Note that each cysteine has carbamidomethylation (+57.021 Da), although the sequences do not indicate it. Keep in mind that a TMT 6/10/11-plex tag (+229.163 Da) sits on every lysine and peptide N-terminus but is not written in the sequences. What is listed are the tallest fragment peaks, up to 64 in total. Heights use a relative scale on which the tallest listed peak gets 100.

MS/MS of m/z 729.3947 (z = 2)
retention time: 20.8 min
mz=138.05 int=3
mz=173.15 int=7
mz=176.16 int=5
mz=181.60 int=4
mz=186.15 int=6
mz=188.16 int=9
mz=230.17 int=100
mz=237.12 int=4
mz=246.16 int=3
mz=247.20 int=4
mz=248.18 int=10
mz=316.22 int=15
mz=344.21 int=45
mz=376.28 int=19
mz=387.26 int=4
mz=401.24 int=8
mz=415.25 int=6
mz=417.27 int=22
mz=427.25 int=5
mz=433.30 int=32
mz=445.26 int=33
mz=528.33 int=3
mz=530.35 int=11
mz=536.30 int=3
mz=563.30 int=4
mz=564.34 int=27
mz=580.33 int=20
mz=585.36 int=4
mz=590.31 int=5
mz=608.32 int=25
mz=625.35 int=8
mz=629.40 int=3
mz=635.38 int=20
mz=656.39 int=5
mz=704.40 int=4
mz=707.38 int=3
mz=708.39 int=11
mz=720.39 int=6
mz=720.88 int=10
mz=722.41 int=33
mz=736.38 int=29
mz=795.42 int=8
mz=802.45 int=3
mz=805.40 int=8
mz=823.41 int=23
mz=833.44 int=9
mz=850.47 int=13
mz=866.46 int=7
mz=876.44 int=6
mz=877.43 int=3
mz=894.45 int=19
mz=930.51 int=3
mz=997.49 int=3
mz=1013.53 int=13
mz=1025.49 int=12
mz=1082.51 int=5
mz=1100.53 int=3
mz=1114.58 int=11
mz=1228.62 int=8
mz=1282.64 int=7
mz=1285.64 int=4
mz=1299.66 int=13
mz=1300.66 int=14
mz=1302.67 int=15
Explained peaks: 376.28: y1+ | 433.30: y2+ | 564.34: y3+ | 635.38: y4+ | 722.41: y5+ | 850.47: y6+ | 1013.53: y7+ | 1114.58: y8+ | 344.21: b1+ | 445.26: b2+ | 608.32: b3+ | 736.38: b4+ | 823.41: b5+ | 894.45: b6+ | 1025.49: b7+ | 1082.51: b8+ | 704.40: y5-H2O+ | 833.44: y6-NH3+ | 427.25: b2-H2O+ | 590.31: b3-H2O+ | 805.40: b5-H2O+ | 876.44: b6-H2O+ | 877.43: b6-NH3+ | 316.22: a1+ | 417.27: a2+ | 580.33: a3+ | 708.39: a4+ | 795.42: a5+ | 866.46: a6+ | 997.49: a7+ | 720.39: prec-H2O++ | 720.88: prec-NH3++ | 230.17: cleaved tag
Candidate: NTYQSAMGK
Probability correct: 99%
Other contenders: nothing close
Modified residues: only the fixed ones
Elemental formula: C57[13C]8H106N14[15N]2O19S
Calculated monoisotopic mass: 1456.7750 Da
Precursor mass error: -0.1 ppm
Intensity explained: 77%
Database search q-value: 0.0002
Species: Rattus norvegicus

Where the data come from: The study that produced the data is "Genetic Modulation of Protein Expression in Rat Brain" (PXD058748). Taxonomy: Rattus norvegicus. Recorded for this sample: material: whole brain. Cleaved with trypsin. Instrument used: Orbitrap Fusion. Fragmentation used: HCD.